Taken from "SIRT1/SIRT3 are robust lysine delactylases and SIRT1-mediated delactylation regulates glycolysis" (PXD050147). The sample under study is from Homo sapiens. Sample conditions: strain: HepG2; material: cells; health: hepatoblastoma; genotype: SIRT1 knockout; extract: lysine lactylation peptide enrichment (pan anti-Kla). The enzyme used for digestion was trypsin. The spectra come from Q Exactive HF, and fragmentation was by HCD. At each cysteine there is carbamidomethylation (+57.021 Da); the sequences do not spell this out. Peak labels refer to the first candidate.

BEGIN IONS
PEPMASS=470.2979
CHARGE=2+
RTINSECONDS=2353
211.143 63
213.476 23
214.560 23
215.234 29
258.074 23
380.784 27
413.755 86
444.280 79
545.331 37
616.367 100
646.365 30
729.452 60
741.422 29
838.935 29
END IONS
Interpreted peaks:
mz,ion
444.28,y(3) +PK[+72.0211]K
545.33,y(4) +T
616.37,y(5) +A
729.45,y(6) +L
413.76,y(7)++ +P
211.14,b(2) +LP
Match: LPLATPK[+72.0211]K (prob. 65%); else LPLATPKK[+72.0211] (prob. 10%); else none of these (prob. 25%)